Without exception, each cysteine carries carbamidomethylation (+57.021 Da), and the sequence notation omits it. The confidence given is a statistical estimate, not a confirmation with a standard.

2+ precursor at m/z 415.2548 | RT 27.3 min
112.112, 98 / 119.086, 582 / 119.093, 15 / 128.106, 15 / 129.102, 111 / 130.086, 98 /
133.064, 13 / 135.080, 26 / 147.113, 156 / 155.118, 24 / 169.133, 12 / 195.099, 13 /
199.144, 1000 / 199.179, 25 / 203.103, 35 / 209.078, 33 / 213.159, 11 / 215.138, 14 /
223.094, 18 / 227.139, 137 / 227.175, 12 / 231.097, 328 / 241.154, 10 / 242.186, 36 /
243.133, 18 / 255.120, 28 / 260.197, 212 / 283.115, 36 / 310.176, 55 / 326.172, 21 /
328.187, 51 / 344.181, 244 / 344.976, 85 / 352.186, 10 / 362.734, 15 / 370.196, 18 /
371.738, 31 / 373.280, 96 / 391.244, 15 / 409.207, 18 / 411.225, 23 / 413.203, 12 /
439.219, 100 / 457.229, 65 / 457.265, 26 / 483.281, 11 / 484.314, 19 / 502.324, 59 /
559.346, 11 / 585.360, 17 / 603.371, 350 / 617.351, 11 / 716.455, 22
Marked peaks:
| m/z | ion |
|---|---|
| 147.11 | y1 +K |
| 260.20 | y2 +L |
| 373.28 | y3 +I |
| 502.32 | y4 +E |
| 603.37 | y5 +T |
| 716.46 | y6 +L |
| 227.14 | b2 +[Delta:H(2)C(2)]-SL |
| 328.19 | b3 +T |
| 457.23 | b4 +E |
| 129.10 | y1-H2O |
| 130.09 | y1-NH3 |
| 242.19 | y2-H2O |
| 484.31 | y4-H2O |
| 585.36 | y5-H2O |
| 310.18 | b3-H2O |
| 439.22 | b4-H2O |
| 199.14 | a2 |
| 199.18 | internal IL-CO |
| 203.10 | internal TE-CO |
| 215.14 | internal LT |
| 227.18 | internal IL |
| 231.10 | internal TE |
| 243.13 | internal EI |
| 326.17 | internal LTE-H2O |
| 344.18 | internal LTE |
| 457.27 | internal LTEI |
Leading candidate: [Delta:H(2)C(2)]-SLTEILK
How sure: highly likely
Close rivals: none in contention
Calculated monoisotopic mass: 828.4957 Da | Mass error: -0.7 ppm | Matched intensity: 73% | Backbone bonds with an ion: 6 of 6

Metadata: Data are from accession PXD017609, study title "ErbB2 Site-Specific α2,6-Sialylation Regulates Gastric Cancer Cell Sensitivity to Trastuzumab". The sample was taken from Homo sapiens. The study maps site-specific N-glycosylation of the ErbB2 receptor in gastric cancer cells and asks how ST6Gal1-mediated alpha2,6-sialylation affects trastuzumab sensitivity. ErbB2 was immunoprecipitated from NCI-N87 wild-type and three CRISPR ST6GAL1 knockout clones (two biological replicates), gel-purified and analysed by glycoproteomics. Sample conditions: material: ErbB2 immunoprecipitate, gel band. Digest: trypsin. Instrument used: Orbitrap Fusion. Fragmentation used: HCD.